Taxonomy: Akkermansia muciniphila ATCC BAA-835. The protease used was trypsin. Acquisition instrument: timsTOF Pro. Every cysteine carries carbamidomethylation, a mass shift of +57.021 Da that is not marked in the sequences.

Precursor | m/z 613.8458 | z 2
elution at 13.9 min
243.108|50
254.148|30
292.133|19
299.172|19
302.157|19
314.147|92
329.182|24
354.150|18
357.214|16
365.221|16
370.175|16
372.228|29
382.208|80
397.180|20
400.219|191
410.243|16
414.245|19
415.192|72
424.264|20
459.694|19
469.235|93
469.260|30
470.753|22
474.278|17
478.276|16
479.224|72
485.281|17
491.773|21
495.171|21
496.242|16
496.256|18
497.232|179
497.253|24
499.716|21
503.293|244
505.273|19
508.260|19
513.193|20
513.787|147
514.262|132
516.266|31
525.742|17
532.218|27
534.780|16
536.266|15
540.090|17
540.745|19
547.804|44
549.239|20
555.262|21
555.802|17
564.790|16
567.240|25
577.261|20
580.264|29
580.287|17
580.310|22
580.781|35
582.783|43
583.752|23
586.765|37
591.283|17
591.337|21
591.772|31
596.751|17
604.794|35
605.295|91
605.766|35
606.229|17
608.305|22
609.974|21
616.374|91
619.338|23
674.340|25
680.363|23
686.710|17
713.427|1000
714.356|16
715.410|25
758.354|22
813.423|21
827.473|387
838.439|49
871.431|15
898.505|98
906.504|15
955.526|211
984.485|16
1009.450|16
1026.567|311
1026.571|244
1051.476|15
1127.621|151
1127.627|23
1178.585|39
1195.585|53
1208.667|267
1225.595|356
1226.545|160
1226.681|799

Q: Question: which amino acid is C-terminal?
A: Residue: arginine (R).

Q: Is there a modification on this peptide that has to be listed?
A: No modifications to list.

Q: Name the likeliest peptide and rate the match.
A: VTAGANPISLQR (99%)

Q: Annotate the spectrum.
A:
| m/z | ion |
|---|---|
| 243.11 | int(GAN) |
| 254.15 | b3-H2O+ |
| 314.15 | int(AGAN) |
| 329.18 | b4+ |
| 357.21 | y6++ |
| 382.21 | b5-H2O+ |
| 400.22 | b5+ |
| 414.25 | y7++ |
| 469.26 | y9-H2O++ |
| 478.28 | y9++ |
| 485.28 | y4-H2O+ |
| 496.26 | b6-H2O+ |
| 497.23 | b6-NH3+ |
| 503.29 | y4+ |
| 505.27 | y10-NH3++ |
| 513.79 | y10++ |
| 514.26 | b6+ |
| 555.80 | y11-NH3++ |
| 616.37 | y5+ |
| 713.43 | y6+ |
| 827.47 | y7+ |
| 898.51 | y8+ |
| 906.50 | b10-H2O+ |
| 955.53 | y9+ |
| 1026.57 | y10+ |
| 1127.62 | y11+ |
| 1226.68 | precursor+ |

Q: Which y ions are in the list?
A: y4, y5, y6, y7, y8, y9, y10 and y11.